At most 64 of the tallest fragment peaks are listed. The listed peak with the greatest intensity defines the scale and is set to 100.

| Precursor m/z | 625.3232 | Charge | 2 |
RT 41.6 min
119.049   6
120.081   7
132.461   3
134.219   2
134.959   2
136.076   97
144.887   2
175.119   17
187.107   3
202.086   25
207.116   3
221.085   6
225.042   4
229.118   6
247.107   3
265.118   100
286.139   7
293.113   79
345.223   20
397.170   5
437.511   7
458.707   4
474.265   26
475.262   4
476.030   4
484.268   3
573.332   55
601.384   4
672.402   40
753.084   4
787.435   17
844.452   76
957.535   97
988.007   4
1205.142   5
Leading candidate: YELGDVVEAVR
Confidence: 99%
Calculated monoisotopic mass: 1248.6350 Da | Precursor mass error: -2.5 ppm | Explained intensity: 85% | Organism: Homo sapiens | Stretches of unproven order: Y1-E2, A9-V10
Marked peaks: 265.118 = a2+, 136.076 = Y immonium, 957.535 = y9+, 293.113 = b2+, 844.452 = y8+, 573.332 = y5+, 672.402 = y6+, 474.265 = y4+, 345.223 = y3+, 787.435 = y7+, 175.119 = y1+, 286.139 = int. LGD, 229.118 = int. VE

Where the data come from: The biological source of the sample is Homo sapiens. Frag. method: HCD.